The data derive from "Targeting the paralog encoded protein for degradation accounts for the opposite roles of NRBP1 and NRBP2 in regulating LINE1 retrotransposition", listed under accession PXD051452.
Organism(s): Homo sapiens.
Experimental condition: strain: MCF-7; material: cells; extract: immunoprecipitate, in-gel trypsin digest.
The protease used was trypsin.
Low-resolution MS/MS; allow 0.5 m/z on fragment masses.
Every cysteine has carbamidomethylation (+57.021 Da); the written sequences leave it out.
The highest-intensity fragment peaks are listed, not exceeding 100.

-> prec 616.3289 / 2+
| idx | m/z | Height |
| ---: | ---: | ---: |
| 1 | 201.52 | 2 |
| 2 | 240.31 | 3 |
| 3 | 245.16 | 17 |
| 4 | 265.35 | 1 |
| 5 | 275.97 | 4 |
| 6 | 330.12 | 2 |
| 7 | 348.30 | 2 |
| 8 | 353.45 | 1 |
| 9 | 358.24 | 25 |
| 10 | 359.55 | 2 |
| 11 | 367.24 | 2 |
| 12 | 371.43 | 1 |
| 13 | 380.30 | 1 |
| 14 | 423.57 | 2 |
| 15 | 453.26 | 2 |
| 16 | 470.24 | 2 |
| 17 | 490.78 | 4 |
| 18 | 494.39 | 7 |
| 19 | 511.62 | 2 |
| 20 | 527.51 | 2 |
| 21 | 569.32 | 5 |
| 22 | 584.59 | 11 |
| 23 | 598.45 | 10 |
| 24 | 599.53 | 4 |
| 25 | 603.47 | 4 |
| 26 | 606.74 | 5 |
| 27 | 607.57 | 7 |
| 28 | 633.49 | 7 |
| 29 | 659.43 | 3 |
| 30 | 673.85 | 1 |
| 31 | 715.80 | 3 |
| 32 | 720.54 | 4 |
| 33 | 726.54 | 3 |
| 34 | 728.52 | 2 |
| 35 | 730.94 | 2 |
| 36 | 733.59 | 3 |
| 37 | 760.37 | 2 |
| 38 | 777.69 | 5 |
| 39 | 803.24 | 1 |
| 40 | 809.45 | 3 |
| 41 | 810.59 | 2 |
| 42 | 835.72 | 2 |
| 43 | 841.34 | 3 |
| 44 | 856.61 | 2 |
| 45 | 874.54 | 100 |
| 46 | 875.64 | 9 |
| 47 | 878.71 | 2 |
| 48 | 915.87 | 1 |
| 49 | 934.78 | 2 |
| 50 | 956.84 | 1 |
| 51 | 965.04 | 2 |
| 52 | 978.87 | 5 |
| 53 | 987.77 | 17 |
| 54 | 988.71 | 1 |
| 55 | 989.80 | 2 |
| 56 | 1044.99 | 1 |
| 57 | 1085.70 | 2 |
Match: (+26.02)-AM(+15.99)LPGSPLFTR
Estimated confidence: probable, 85%
Calculated monoisotopic mass: 1230.6431 Da
Error: +0.1 ppm
Intensity explained: 62%
Cleavages seen: 6 of 10
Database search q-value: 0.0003
Species: Homo sapiens
Precursor neutral mass: 1230.643 Da
Order not shown by the fragments: A1-M2, P7-L8, F9-R11
Explained peaks:
245.16	b2
358.24	b3
607.57	p-H2O++
633.49	y5
720.54	y6
760.37	y7-NH3
777.69	y7
809.45	b8
810.59	b8 iso1
856.61	y8-H2O
874.54	y8
875.64	y8 iso1
987.77	y9
988.71	y9 iso1